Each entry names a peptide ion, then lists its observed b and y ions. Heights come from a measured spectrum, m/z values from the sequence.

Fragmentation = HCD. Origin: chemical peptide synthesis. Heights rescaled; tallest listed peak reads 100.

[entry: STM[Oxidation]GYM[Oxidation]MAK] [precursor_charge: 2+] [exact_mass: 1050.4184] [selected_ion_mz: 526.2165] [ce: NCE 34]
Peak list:
147.11;33 = y1
189.09;32 = b2
218.15;23 = y2
330.15;2 = y5(2+)
336.12;3 = b3
349.19;23 = y3
393.14;2 = b4
432.18;12 = y7(2+)
482.70;9 = y8(2+)
496.23;23 = y4
659.29;15 = y5
716.31;100 = y6
863.35;35 = y7

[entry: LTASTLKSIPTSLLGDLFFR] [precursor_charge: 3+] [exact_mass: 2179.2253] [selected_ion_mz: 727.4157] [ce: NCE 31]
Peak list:
175.12;7 = y1
215.14;16 = b2
286.18;1 = b3
322.19;5 = y2
373.21;2 = b4
434.24;2 = y7(2+)
469.26;9 = y3
474.26;2 = b5
506.81;1 = b10(2+)
557.33;2 = b11(2+)
582.34;18 = y4
587.34;4 = b6
600.85;4 = b12(2+)
633.35;9 = y11(2+)
657.39;3 = b13(2+)
697.37;13 = y5
715.43;2 = b7
754.39;100 = y6
797.45;3 = y14(2+)
802.47;7 = b8
854.00;1 = y15(2+)
867.47;43 = y7
904.52;2 = y16(2+)
915.55;16 = b9
948.04;3 = y17(2+)
980.56;7 = y8
983.55;7 = y18(2+)
1034.08;3 = y19(2+)
1067.59;9 = y9
1113.65;2 = b11
1168.64;3 = y10
1200.68;6 = b12
1265.69;11 = y11
1313.77;4 = b13
1465.80;2 = y13

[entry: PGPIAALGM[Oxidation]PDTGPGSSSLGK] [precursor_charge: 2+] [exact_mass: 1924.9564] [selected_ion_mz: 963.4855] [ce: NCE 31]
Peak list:
147.11;11 = y1
155.08;27 = b2
204.13;38 = y2
252.13;18 = b3
317.22;16 = y3
365.22;76 = b4
404.25;18 = y4
436.26;75 = b5
491.28;18 = y5
507.29;88 = b6
578.31;13 = y6
620.38;50 = b7
635.34;5 = y7
677.40;22 = b8
732.39;36 = y8
789.41;37 = y9
824.43;31 = b9
886.45;10 = y19(2+)
890.46;52 = y10
1005.48;5 = y11
1036.51;8 = b11
1102.54;100 = y12
1137.56;5 = b12
1194.58;7 = b13
1249.57;11 = y13
1306.59;45 = y14
1419.68;21 = y15
1490.72;23 = y16
1561.75;13 = y17

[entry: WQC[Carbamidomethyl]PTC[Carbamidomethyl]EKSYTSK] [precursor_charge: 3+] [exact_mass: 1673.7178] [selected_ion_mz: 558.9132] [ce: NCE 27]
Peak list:
147.11;6 = y1
234.14;5 = y2
315.15;18 = b2
335.19;2 = y3
475.18;6 = b3
498.26;2 = y4
501.73;2 = y8(2+)
552.26;7 = y9(2+)
585.29;5 = y5
600.78;44 = y10(2+)
673.28;3 = b5
680.80;100 = y11(2+)
713.38;2 = y6
744.83;14 = y12(2+)
842.43;1 = y7
1002.46;3 = y8
1200.56;5 = y10

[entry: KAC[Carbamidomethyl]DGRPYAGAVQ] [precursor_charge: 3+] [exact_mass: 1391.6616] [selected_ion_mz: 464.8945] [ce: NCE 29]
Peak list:
147.08;65 = y1
200.14;2 = b2
246.14;5 = y2
344.66;1 = b6(2+)
475.20;3 = b4
510.24;2 = b9(2+)
538.75;15 = b10(2+)
574.27;100 = b11(2+)
623.80;44 = b12(2+)
688.32;2 = b6
1076.49;1 = b10
1147.53;7 = b11

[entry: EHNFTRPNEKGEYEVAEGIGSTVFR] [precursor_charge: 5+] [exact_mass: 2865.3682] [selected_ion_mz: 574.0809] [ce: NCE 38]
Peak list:
175.12;33 = y1
267.11;44 = b2
322.19;47 = y2
381.15;13 = b3
421.26;44 = y3
522.30;41 = y4
528.22;3 = b4
563.26;7 = b9(2+)
577.93;7 = b14(3+)
609.34;33 = y5
655.82;4 = b11(2+)
666.36;100 = y6
785.37;8 = b6
801.87;5 = b13(2+)
836.46;4 = y8
866.39;7 = b14(2+)

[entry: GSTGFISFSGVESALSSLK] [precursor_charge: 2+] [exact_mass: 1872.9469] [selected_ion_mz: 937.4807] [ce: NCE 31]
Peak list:
145.06;2 = b2
147.11;6 = y1
246.11;2 = b3
260.20;3 = y2
303.13;12 = b4
347.23;10 = y3
434.26;22 = y4
450.20;35 = b5
547.34;11 = y5
618.38;7 = y6
650.31;7 = b7
705.41;16 = y7
797.38;3 = b8
834.46;19 = y8
933.53;7 = y9
990.55;34 = y10
1077.58;52 = y11
1224.65;34 = y12
1311.68;100 = y13
1424.76;31 = y14
1571.83;3 = y15

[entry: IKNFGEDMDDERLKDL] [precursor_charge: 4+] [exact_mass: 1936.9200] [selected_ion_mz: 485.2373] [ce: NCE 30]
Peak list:
132.10;56 = y1
242.19;22 = b2
247.13;44 = y2
280.66;3 = b5(2+)
322.71;5 = y5(2+)
345.18;13 = b6(2+)
356.23;18 = b3
375.22;12 = y3
387.23;94 = y6(2+)
402.70;9 = b7(2+)
444.74;26 = y7(2+)
488.31;5 = y4
502.26;96 = y8(2+)
560.32;9 = b5
567.78;76 = y9(2+)
602.95;27 = b15(3+)
608.95;100 = y15(3+)
625.29;100 = y10(2+)
644.41;13 = y5
689.36;5 = b6
689.81;25 = y11(2+)
718.32;33 = y12(2+)
725.82;6 = b12(2+)
773.45;14 = y6
791.86;24 = y13(2+)
804.39;14 = b7
848.88;18 = y14(2+)
888.48;17 = y7
1003.51;33 = y8
1249.57;3 = y10
1435.64;5 = y12

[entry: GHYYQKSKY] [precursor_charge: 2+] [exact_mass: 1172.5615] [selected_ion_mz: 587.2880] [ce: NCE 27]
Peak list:
182.08;11 = y1
195.09;100 = b2
310.18;13 = y2
358.15;35 = b3
397.21;8 = y3
496.75;60 = b8(2+)
521.21;6 = b4
525.30;9 = y4
558.78;17 = y8(2+)
649.27;11 = b5
653.36;7 = y5
777.37;11 = b6
816.43;34 = y6
864.40;9 = b7
979.49;82 = y7

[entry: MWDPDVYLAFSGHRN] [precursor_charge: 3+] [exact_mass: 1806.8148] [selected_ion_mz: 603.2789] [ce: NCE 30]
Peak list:
133.06;53 = y1
318.13;22 = b2
433.15;13 = b3
483.24;19 = y4
570.27;47 = y5
688.34;100 = y12(2+)
717.34;47 = y6
744.30;10 = b6
745.85;45 = y13(2+)
788.38;57 = y7
901.46;37 = y8
907.37;13 = b7
1064.53;42 = y9

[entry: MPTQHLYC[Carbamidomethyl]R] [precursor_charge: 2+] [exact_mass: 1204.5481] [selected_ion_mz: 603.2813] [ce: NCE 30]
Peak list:
175.12;9 = y1
229.10;7 = b2
330.15;11 = b3
335.15;7 = y2
374.68;14 = y5(2+)
438.71;6 = y6(2+)
458.21;6 = b4
489.23;22 = y7(2+)
498.21;27 = y3
537.76;100 = y8(2+)
595.27;11 = b5
611.30;35 = y4
708.35;6 = b6
748.36;55 = y5
871.41;2 = b7
876.41;25 = y6
977.46;37 = y7
1074.51;24 = y8